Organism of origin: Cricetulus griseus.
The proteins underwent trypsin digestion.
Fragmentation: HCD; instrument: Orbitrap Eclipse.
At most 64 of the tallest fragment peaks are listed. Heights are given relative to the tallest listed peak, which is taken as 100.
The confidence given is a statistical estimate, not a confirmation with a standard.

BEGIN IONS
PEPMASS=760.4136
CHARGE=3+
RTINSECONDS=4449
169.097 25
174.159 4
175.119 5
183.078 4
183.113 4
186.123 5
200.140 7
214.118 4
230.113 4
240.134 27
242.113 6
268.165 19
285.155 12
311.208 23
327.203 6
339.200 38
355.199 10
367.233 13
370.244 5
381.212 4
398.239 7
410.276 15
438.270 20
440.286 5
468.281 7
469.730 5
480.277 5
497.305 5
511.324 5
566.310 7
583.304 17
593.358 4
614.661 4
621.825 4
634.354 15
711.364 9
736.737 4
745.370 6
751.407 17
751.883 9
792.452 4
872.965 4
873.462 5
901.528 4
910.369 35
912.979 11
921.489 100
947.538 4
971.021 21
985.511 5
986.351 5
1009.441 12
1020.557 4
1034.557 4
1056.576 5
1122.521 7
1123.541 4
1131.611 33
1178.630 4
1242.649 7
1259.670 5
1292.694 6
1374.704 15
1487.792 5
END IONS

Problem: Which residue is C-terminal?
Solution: Lysine (K)

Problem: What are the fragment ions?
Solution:
169.10,b2
240.13,b3
242.11,internal PGS
268.17,internal PAV
311.21,a4
339.20,b4
355.20,internal PGSL
367.23,internal PAVV
410.28,a5
438.27,b5
468.28,internal PGSLI
566.31,y10²⁺
583.30,internal PGSLID
621.83,y11-NH3²⁺
634.35,y5
736.74,y21³⁺
792.45,b9
872.97,y16²⁺
873.46,y16²⁺+i
912.98,y17-NH3²⁺
921.49,y17²⁺
947.54,y8
971.02,y18²⁺
1020.56,b11
1034.56,y9
1131.61,y10
1242.65,y11-NH3
1259.67,y11
1374.70,y12
1487.79,y13

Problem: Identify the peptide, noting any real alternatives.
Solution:
* APAVVPGSLIDQPSGQKPNYIK (prob. 0.99)